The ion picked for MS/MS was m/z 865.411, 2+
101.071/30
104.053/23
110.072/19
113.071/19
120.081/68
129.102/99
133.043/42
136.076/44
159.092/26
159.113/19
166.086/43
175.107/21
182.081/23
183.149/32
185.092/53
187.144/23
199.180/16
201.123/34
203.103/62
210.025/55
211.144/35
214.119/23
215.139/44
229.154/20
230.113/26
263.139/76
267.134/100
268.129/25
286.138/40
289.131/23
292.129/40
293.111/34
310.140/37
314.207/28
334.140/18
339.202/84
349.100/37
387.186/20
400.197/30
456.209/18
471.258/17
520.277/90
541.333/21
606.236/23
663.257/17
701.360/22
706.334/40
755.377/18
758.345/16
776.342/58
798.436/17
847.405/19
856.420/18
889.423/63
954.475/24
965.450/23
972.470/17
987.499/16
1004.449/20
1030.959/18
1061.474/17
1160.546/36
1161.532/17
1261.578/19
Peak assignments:
166.09: y1 +F
267.13: y2 +T
954.48: y9
349.10: b3 +GMC(cam)
606.24: b5 +KE
663.26: b6 +G
776.34: b7 +I
889.42: b8 +L
1004.45: b9 +N(deam)
1061.47: b10 +G
1160.55: b11 +V
1261.58: b12 +T
286.14: int LN(deam)G
104.05: immonium M
120.08: immonium F
133.04: immonium C(cam)
Best hit: GMC(cam)KEGILN(deam)GVTTTTF (prob. 0.99)
Molecular formula: C73H120N18O26S2; Cleavages seen: 11 of 15; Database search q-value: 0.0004; Source protein: Protein kinase C epsilon type (PRKCE, Q02156); Location: 552-567; Taxon: Homo sapiens; Observed mass: 1728.807 Da

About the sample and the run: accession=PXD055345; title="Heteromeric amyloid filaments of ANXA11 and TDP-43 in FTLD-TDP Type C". Sample origin: Homo sapiens. Sample conditions: material: prefrontal cortex, sarkosyl-insoluble filament extract; clinical group: FTLD-TDP type C; extract: sarkosyl-insoluble, chymotrypsin digest; fraction: 3. Peptides were produced with chymotrypsin as the protease. Instrument: Q Exactive Plus (fragmentation by HCD).